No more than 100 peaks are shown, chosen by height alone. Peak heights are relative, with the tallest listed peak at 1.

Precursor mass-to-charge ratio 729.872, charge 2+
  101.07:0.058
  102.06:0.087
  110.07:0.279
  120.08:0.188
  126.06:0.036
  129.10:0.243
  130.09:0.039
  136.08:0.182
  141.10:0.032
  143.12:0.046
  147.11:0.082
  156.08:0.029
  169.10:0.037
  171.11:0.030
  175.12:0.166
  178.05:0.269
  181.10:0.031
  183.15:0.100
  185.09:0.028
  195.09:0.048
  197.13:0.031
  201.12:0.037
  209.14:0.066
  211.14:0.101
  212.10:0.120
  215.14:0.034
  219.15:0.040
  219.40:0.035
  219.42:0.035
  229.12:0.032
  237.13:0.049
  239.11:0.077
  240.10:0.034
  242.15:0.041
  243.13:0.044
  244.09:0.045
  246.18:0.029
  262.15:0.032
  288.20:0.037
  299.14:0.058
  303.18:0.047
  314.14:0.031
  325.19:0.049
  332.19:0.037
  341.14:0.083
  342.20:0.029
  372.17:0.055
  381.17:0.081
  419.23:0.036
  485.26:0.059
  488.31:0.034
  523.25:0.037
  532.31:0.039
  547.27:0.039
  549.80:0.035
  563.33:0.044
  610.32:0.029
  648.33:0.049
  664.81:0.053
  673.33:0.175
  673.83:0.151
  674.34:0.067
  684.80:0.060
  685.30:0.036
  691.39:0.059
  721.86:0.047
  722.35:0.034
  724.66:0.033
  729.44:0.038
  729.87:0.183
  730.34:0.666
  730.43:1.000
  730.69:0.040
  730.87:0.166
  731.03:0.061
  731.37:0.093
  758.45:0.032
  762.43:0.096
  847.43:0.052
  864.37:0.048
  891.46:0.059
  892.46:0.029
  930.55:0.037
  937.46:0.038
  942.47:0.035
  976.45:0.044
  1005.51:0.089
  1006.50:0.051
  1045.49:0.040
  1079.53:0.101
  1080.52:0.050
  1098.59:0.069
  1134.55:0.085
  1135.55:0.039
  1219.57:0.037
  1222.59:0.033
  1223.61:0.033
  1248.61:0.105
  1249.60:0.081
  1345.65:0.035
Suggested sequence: IPNENEAQFQIR [firm, 99%]
Chemical formula: C63H99N19O21
Intensity explained: 26%
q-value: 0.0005
From protein: AP-1 complex subunit beta-1 (AP1B1, Q10567)
Taxon: Homo sapiens
Measured neutral mass: 1457.729 Da
Annotated peaks: imm F = 120.08, precursor++ = 729.87, y11++ = 673.33, y1 = 175.12, y11++ M+1 = 673.83, y10 = 1248.61, b2 = 211.14, a2 = 183.15, y6 = 762.43, y8 = 1005.51, imm E = 102.06, y9 = 1134.55, int(PNE) = 341.14, y5 = 691.39, y7 = 891.46, imm Q = 101.07, y11-NH3++ = 664.81, b3 = 325.19, y4 = 563.33, y9 M+1 = 1135.55, y2 = 288.20, y11 = 1345.65, y7 M+1 = 892.46

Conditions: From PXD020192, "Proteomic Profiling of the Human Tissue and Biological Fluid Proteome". The material is from Homo sapiens. Recorded for this sample: material: frontal cortex; clinical group: normal. Enzyme: trypsin. Instrument: Q Exactive HF (fragmentation by HCD).